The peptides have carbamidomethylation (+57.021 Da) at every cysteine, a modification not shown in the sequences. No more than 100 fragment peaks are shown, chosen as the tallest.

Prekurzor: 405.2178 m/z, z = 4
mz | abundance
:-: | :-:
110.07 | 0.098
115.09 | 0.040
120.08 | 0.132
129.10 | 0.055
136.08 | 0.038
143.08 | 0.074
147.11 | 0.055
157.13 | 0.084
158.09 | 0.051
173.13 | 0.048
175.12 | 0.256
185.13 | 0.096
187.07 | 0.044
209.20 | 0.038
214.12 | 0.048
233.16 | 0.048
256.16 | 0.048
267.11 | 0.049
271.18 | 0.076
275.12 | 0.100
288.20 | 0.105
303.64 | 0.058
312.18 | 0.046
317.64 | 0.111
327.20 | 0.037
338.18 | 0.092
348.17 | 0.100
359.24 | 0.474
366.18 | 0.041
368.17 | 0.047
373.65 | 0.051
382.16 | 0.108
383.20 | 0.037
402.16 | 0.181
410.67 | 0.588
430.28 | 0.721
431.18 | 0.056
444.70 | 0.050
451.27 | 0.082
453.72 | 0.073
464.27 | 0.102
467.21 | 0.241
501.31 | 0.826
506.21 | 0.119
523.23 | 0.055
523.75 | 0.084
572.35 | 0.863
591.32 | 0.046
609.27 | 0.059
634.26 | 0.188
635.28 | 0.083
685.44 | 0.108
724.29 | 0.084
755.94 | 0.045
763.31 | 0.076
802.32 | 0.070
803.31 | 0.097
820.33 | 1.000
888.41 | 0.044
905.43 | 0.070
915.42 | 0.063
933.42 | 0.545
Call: HHSSGQEGLLAAAALR
How sure: very strong
Alternative assignments: nothing close
Modified residues: none; Molecular formula: C68H112N24O22; Calculated monoisotopic mass: 1616.8383 Da; Bond coverage: 12 of 15; Source protein: Megakaryocyte-associated tyrosine-protein kinase (Matk, P41243); Organism: Rattus norvegicus; Residues the ladder does not order: S3-G5
Annotated peaks:
110.07: Imm-H
115.09: int(AA-CO)
143.08: int(AA)
157.13: int(LA-CO)
158.09: y1-NH3
175.12: y1
185.13: int(LA)
187.07: int(EG)
214.12: int(AAA)
256.16: int(LAA)
271.18: y2-NH3
275.12: b2
288.20: y2
317.64: b6 2+
327.20: int(LAAA)
359.24: y3
373.65: b7-NH3 2+
382.16: b7 2+
402.16: b8-NH3 2+
410.67: b8 2+
430.28: y4
431.18: b4-H2O
467.21: b9 2+
501.31: y5
506.21: b5
523.75: b10 2+
572.35: y6
634.26: b6
685.44: y7
763.31: b7
802.32: b8-H2O
820.33: b8
905.43: a9
933.42: b9

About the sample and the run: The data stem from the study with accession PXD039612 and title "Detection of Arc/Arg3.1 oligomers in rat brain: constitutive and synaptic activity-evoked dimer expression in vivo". Taxonomy: Rattus norvegicus. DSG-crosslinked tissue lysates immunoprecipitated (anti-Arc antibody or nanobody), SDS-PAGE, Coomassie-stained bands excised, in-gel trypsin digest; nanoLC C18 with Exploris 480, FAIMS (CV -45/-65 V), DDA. Proteins were cut into peptides with trypsin. These are HCD spectra acquired on Orbitrap Exploris 480.